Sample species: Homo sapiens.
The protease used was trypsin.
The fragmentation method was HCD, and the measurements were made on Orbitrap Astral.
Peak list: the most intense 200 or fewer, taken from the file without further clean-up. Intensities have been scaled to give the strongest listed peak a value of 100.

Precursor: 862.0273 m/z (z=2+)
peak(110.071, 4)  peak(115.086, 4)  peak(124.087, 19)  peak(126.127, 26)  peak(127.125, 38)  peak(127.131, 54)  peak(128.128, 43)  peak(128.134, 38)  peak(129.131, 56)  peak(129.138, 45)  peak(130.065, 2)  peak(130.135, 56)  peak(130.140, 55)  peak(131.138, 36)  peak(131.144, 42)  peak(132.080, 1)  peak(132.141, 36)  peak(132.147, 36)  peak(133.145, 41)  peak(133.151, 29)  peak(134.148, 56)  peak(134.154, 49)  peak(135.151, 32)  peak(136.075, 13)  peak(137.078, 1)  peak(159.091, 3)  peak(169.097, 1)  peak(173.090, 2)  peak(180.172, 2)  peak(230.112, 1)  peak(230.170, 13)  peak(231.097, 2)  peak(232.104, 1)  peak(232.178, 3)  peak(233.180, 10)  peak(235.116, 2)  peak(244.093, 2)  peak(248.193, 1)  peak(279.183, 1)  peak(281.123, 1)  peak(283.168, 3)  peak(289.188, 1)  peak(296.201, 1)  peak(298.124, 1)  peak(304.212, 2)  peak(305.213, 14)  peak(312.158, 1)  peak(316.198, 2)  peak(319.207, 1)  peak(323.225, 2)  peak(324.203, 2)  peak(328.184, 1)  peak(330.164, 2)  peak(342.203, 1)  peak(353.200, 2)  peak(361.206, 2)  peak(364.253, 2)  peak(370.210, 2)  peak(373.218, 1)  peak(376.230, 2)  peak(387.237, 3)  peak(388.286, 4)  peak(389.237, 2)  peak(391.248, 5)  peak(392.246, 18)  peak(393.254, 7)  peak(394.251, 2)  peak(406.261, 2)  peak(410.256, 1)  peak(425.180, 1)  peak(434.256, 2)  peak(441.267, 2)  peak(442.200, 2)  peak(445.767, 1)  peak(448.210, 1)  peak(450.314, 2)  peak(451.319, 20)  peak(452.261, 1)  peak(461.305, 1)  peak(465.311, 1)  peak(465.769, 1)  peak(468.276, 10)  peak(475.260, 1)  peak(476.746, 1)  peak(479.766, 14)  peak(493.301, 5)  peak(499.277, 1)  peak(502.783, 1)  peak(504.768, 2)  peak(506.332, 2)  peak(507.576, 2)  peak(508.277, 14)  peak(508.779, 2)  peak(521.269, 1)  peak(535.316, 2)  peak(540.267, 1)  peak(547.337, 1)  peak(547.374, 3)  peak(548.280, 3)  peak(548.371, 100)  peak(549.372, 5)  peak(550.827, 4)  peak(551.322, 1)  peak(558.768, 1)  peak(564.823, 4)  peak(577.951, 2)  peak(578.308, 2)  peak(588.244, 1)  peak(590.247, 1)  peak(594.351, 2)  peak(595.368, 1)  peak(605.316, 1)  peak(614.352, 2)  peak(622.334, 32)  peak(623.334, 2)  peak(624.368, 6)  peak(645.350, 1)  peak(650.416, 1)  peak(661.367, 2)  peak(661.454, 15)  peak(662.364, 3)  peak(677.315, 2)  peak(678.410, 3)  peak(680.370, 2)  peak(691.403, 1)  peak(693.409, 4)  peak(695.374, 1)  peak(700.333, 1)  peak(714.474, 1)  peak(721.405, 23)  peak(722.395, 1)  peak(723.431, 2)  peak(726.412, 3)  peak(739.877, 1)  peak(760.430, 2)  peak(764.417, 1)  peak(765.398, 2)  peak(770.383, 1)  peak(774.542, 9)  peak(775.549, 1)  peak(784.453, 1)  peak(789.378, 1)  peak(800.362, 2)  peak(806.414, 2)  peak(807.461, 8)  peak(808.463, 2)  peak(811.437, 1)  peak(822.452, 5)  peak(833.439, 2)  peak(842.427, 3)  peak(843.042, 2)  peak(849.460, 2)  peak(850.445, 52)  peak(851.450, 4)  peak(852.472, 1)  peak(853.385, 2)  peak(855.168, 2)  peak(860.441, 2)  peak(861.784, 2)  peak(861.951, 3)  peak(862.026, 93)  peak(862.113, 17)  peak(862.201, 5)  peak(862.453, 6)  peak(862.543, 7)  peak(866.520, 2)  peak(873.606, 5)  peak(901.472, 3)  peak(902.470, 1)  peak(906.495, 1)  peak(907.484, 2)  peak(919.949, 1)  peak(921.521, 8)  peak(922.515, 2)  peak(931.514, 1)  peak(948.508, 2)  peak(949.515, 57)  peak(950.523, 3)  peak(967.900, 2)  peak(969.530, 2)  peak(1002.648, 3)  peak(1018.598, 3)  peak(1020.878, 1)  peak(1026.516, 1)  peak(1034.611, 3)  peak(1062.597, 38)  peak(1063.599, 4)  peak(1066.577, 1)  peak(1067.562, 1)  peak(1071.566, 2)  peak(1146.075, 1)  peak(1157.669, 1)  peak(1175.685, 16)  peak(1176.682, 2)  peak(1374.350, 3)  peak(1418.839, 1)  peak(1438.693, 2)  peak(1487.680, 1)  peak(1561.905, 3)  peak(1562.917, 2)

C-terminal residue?
K (lysine).

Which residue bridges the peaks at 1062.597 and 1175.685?
The residue mass of leucine or isoleucine (L/I) is 113.084, which matches the gap of 113.088.

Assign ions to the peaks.
y1+ = 451.319 | y2+ = 548.371 | y3+ = 661.454 | y4+ = 774.542 | y5+ = 873.606 | y6+ = 1002.648 | b1+ = 392.246 | b3+ = 622.334 | b4+ = 721.405 | b5+ = 850.445 | b6+ = 949.515 | b7+ = 1062.597 | b8+ = 1175.685 | b8-H2O+ = 1157.669 | a1+ = 364.253 | a4+ = 693.409 | a5+ = 822.452 | a6+ = 921.521 | precursor++ = 862.026 | int TE = 231.097 | int VEV = 328.184 | int TEV = 330.164 | int EVL = 342.203 | int VEVL = 441.267 | cleaved tag = 305.213 | reporter = 126.127 | reporter = 127.125 | reporter = 127.131 | reporter = 128.128 | reporter = 128.134 | reporter = 129.131 | reporter = 129.138 | reporter = 130.135 | reporter = 130.140 | reporter = 131.138 | reporter = 131.144 | reporter = 132.141 | reporter = 132.147 | reporter = 133.145 | reporter = 133.151 | reporter = 134.148 | reporter = 134.154 | reporter = 135.151 | y2+ iso1 = 549.372 | b3+ iso1 = 623.334 | y4+ iso1 = 775.549 | b5+ iso1 = 851.450 | b6+ iso1 = 950.523 | b7+ iso1 = 1063.599 | b8+ iso1 = 1176.682

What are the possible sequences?
1) [+304.2071]-STEVEVLLPK[+304.2071] | firm, 99%